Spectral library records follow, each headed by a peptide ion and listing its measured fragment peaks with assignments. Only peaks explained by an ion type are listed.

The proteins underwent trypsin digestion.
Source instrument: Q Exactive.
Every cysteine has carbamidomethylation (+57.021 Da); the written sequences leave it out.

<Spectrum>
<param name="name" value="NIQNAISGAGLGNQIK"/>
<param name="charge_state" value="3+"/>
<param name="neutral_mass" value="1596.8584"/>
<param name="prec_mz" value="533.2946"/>
<Mz>186.088 200.139 228.135 243.109 260.198 300.131 314.147 356.195 470.236 541.275 542.289 559.320 672.410 729.429 944.521</Mz>
<intensity>14 67 12 22 19 57 26 32 79 497 85 999 160 947 480</intensity>
<assignment>"int(NA)" "a2" "b2" "int(QN)" "y2" "int(GNQ)" "int(QNA)" "b3" "b4" "b5" "y5-NH3" "y5" "y6" "y7" "y10"</assignment>
</Spectrum>
Conf.: 0.99

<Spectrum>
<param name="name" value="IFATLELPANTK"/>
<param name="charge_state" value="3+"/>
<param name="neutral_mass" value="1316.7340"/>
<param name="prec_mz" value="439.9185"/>
<Mz>102.055 120.081 169.097 187.144 215.139 230.152 233.164 243.133 248.160 261.160 265.650 283.140 302.150 320.160 332.197 345.177 362.203 384.186 405.250 415.232 433.241 512.280 518.333 528.315 530.292 546.333 643.377 657.358 675.369 772.416</Mz>
<intensity>15 13 18 15 25 14 34 28 29 41 194 60 59 27 26 47 80 62 12 148 236 95 20 67 999 35 119 89 32 52</intensity>
<assignment>"immonium E" "immonium F" "int(PA)" "int(TL-CO)" "int(TL)" "y2-H2O" "a2" "int(LE)" "y2" "b2" "y5 2+" "int(PAN)" "int(FAT-H2O)" "int(FAT)" "b3" "y3-NH3" "y3" "int(PANT)" "a4" "b4-H2O" "b4" "y5-H2O" "a5" "b5-H2O" "y5" "b5" "y6" "b6-H2O" "b6" "y7"</assignment>
</Spectrum>
Conf.: 0.99